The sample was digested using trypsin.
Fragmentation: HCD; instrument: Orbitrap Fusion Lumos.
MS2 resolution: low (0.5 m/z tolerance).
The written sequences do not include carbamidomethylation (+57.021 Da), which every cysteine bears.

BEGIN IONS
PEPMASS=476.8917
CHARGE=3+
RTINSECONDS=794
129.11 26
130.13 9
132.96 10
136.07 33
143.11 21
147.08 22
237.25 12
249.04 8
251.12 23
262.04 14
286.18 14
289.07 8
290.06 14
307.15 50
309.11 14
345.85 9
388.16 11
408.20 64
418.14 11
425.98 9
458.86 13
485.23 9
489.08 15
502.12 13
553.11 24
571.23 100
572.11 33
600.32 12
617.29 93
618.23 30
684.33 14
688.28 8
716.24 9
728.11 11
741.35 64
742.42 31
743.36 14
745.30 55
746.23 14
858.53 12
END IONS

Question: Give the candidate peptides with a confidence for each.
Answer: KAGMNDAGLYTCK
Estimated confidence: 99%

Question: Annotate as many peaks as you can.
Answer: y1-18 or b3(2+) = 129.11, imm Y = 136.07, y1 = 147.08, y4(2+) = 286.18, y2-18 = 289.07, y2 = 307.15, b6(2+) = 309.11, b4 = 388.16, y3 = 408.20, b5-17 = 485.23, b5 or b10-18(2+) = 502.12, y4 = 571.23, y4 M+1 = 572.11, b6 = 617.29, b6 M+1 = 618.23, y5 = 684.33, b7 = 688.28, y6 = 741.35, y6 M+1 = 742.42, b8 = 745.30, b8 M+1 = 746.23, b9 = 858.53

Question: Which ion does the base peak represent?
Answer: It is y4 at m/z 571.23: the last 4 residues (YTCK), charge 1+.

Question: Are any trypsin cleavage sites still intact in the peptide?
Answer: missed=1; after K1.

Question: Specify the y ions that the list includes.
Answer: y1, y2, y3, y4, y5 and y6.

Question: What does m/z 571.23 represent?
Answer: Assignment for m/z 571.23: y4, i.e. the last 4 residues (YTCK), charge 1+.